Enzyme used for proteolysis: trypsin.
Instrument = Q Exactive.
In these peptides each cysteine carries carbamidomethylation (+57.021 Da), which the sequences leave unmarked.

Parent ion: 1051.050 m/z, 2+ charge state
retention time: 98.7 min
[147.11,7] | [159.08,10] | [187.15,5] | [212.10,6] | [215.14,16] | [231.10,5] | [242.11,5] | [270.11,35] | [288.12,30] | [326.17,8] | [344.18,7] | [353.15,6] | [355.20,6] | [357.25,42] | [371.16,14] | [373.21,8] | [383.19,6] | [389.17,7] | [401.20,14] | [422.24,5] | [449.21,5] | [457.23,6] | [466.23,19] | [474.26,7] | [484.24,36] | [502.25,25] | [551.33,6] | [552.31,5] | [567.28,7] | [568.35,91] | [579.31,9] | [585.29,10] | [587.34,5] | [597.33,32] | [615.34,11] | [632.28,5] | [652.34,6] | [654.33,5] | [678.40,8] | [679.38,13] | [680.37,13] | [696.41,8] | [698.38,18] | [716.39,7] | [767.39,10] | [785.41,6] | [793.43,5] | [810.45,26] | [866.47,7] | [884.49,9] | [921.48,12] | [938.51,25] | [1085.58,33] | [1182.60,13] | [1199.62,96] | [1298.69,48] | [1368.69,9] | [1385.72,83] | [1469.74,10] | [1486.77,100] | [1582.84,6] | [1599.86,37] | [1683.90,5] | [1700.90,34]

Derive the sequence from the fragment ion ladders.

Converting the precursor at m/z 1051.050 (2+) to neutral mass gives 2100.085 Da.

The y ladder begins at 19.018 (water plus a proton) and is read from the C-terminus:
y1 147.11: +128.09 = K
y3 357.25: +210.14 = perhaps L/I + P (order unknown)
y5 568.35: +211.10 = perhaps N + P (order unknown)
y6 696.41: +128.06 = Q
y7 810.45: +114.04 = N
y8 938.51: +128.06 = Q
y9 1085.58: +147.07 = F
y10 1199.62: +114.04 = N
y11 1298.69: +99.07 = V
y12 1385.72: +87.03 = S
y13 1486.77: +101.05 = T
y14 1599.86: +113.09 = L/I
y15 1700.90: +101.04 = T
Whole peptide (MH+) minus the last y ion: 400.19 = a gap of unknown composition

b series, N-terminal end first, starting from the mass of a proton (1.007):
b2 159.08: +158.07 = perhaps A + S, or G + T (order unknown)
b3 288.12: +129.04 = E
b4 401.20: +113.08 = L/I
b5 502.25: +101.05 = T
b6 615.34: +113.09 = L/I
b7 716.39: +101.05 = T

From these steps alone: [158.07 Da]ELTLTSVNFQNQ[211.10 Da][210.14 Da]K. Mass does not tell L from I, so L stands for either.

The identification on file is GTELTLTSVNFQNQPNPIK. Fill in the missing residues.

158.07 Da is GT, whose residues add up to 158.069.
211.10 Da is PN, whose residues add up to 211.096.
210.14 Da is PI, whose residues add up to 210.137.
The whole peptide comes to 2100.085 Da, against 2100.085 measured.

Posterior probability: 0.99
Assignments:
147.11  y(1)
357.25  y(3)
568.35  y(5)
696.41  y(6)
810.45  y(7)
938.51  y(8)
1085.58  y(9)
1199.62  y(10)
1298.69  y(11)
1385.72  y(12)
1486.77  y(13)
1599.86  y(14)
1700.90  y(15)
159.08  b(2)
288.12  b(3)
401.20  b(4)
502.25  b(5)
615.34  b(6)
716.39  b(7)
551.33  y(5)-NH3
679.38  y(6)-NH3
793.43  y(7)-NH3
921.48  y(8)-NH3
1182.60  y(10)-NH3
1368.69  y(12)-NH3
1469.74  y(13)-NH3
1582.84  y(14)-NH3
270.11  b(3)-H2O
383.19  b(4)-H2O
484.24  b(5)-H2O
597.33  b(6)-H2O
698.38  b(7)-H2O
785.41  b(8)-H2O
373.21  a(4)
474.26  a(5)
587.34  a(6)
187.15  internal LT-CO
212.10  internal PN
215.14  internal LT
231.10  internal TE
326.17  internal TEL-H2O
344.18  internal TEL
422.24  internal PNPI